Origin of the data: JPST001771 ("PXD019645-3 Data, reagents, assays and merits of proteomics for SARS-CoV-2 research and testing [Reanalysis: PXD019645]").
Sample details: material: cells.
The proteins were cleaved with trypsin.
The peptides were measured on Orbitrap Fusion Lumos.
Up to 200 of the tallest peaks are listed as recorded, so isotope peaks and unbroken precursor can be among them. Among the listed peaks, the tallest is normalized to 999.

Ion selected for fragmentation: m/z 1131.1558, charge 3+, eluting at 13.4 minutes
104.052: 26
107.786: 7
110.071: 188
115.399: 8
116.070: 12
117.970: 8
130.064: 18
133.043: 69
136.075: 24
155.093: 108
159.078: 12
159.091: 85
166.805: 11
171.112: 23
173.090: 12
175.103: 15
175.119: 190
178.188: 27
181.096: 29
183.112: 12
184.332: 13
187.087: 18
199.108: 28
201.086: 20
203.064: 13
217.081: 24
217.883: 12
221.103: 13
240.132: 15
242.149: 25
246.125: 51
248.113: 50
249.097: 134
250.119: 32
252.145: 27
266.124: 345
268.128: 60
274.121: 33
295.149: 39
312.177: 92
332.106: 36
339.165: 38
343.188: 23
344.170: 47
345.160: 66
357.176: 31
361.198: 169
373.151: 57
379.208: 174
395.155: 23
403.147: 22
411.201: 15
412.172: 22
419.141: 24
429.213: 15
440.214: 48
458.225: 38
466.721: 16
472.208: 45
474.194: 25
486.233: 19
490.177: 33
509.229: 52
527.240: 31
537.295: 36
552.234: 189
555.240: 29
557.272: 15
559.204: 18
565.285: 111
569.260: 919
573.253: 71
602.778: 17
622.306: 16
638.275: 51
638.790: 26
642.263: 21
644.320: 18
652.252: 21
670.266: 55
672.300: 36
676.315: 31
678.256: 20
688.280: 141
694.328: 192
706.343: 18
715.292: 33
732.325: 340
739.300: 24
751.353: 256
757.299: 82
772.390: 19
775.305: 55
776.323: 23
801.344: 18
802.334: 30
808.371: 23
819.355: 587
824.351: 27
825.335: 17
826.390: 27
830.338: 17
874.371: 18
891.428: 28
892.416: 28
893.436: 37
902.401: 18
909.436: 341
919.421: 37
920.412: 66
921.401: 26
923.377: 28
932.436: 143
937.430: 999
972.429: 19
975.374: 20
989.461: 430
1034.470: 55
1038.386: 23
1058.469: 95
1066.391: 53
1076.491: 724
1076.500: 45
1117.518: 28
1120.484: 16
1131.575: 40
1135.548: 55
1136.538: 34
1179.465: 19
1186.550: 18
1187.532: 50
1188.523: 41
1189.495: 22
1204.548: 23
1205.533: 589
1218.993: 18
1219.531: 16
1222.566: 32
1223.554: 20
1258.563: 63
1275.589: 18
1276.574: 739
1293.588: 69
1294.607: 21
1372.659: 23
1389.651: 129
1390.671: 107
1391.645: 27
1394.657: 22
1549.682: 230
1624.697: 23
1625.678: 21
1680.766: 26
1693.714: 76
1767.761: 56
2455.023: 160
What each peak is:
  937.430 b7
  569.260 y4
  1276.574 y11
  1076.491 y9
  1205.533 y10
  819.355 y6
  989.461 y8
  266.124 b2
  909.436 a7
  732.325 y5
  751.353 b6
  1549.682 y13
  694.328 b5
  175.119 y1
  552.234 y4-NH3
  110.071 imm. H
  379.208 b3
  361.198 b3-H2O
  2455.023 y22
  932.436 y7
  249.097 b2-NH3
  1389.651 y12
  565.285 b4
  312.177 y2
  159.091 imm. W
  1693.714 b15-H2O
  573.253 int. PTSATD
  133.043 imm. C(cam)
  1293.588 b11
  345.160 int. C[Carbamidomethyl]LA
  920.412 b7-NH3
  1258.563 y11-H2O
  373.151 int. WEG
  1767.761 y15
  1034.470 b8
  509.229 b8-NH3(2+)
  246.125 int. C[Carbamidomethyl]L-CO
  1187.532 y10-H2O
  248.113 b2-H2O
  472.208 y3
  295.149 y2-NH3
  458.225 int. PTSAT
  919.421 b7-H2O
  332.106 int. TDD
  537.295 a4
  715.292 y5-NH3
  274.121 int. C[Carbamidomethyl]L
  1222.566 b10
  676.315 b5-H2O
  357.176 int. PTSA
  802.334 y6-NH3
  181.096 int. PT-H2O
  199.108 int. PT
  1117.518 b9-H2O
  104.052 imm. M
  638.790 y11(2+)
  242.149 int. QL
  217.081 int. TD
  419.141 int. TDDS
  136.075 imm. Y
  1204.548 b10-H2O
  1624.697 b14
  171.112 int. GL
  403.147 int. ATDD
  1394.657 b12
  201.086 int. AE
  972.429 y8-NH3
  486.233 y8-H2O(2+)
  801.344 y6-H2O
  1275.589 b11-H2O
  602.778 b10-H2O(2+)
  466.721 y7(2+)
  429.213 int. LWE
  411.201 int. LWE-H2O
  557.272 int. QLWE
  203.064 int. DS
  159.078 int. SA
Rank 1: HQLWEGWPTSATDDSMC[Carbamidomethyl]LAESGLSYPC[Carbamidomethyl]HR
Match confidence: 99%
Formula: C145H211N41O48S3
Matched intensity: 81%
Bonds covered: 24 of 28
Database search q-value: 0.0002